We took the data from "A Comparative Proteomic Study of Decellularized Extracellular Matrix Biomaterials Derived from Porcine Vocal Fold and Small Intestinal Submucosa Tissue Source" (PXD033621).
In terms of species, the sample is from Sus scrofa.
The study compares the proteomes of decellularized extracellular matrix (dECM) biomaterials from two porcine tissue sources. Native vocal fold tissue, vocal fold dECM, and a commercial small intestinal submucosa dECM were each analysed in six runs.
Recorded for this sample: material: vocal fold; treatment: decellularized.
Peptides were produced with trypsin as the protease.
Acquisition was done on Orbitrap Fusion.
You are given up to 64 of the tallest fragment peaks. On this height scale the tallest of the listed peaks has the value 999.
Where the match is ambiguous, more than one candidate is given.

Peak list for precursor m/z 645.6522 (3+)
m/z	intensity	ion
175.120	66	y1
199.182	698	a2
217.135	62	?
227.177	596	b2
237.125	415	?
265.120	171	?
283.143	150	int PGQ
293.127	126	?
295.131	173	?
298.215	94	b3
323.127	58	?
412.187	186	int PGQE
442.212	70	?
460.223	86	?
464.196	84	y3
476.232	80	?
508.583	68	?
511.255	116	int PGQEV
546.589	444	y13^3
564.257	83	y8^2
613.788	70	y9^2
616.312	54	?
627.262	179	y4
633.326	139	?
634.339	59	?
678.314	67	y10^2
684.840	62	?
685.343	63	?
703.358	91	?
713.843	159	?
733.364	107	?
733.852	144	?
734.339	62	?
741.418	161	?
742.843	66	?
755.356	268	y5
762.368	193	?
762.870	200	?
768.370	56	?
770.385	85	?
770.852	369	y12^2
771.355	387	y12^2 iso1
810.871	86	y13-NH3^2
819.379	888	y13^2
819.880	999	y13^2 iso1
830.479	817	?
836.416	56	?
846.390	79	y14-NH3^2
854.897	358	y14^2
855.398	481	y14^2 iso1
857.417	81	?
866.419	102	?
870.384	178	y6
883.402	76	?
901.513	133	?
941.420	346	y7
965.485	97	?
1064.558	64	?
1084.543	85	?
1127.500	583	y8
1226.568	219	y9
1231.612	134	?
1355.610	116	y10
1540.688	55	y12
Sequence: LLAPGQEVWADKYC(cm)QR (99%)
Modified residues: carboxymethylation on C14
Calculated monoisotopic mass: 1933.9356 Da
Mass error: -0.4 ppm
Cleavages seen: 12 of 15
Measured neutral mass: 1933.935 Da